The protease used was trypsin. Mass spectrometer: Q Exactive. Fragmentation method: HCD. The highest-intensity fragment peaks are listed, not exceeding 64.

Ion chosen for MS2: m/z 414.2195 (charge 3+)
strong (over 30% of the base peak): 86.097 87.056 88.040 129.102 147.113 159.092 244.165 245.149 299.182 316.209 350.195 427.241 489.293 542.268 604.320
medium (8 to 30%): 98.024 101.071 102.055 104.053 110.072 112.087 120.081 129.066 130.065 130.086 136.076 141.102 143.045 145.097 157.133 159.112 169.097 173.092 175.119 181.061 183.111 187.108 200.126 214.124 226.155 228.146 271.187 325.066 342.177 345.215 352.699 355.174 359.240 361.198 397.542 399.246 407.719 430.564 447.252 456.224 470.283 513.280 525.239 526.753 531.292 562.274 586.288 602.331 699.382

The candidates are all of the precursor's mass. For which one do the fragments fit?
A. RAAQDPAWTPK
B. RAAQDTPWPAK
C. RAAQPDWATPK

Candidate A: RAAQDPAWTPK. b and y ions matched: 12 for A, 8 for B and 8 for C.

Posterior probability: 99%
Explained peaks: 147.113 [y1+], 244.165 [y2+], 345.215 [y3+], 531.292 [y4+], 602.331 [y5+], 699.382 [y6+], 350.195 [y6++], 228.146 [b2+], 299.182 [b3+], 427.241 [b4+], 214.124 [b4++], 542.268 [b5+], 129.102 [y1-H2O+], 130.086 [y1-NH3+], 226.155 [y2-H2O+], 513.280 [y4-H2O+], 525.239 [b5-NH3+], 271.187 [a3+], 399.246 [a4+], 355.174 [int. PAW], 456.224 [int. PAWT], 88.040 [imm(D)], 101.071 [imm(Q)], 112.087 [imm(R-NH3)], 159.092 [imm(W)]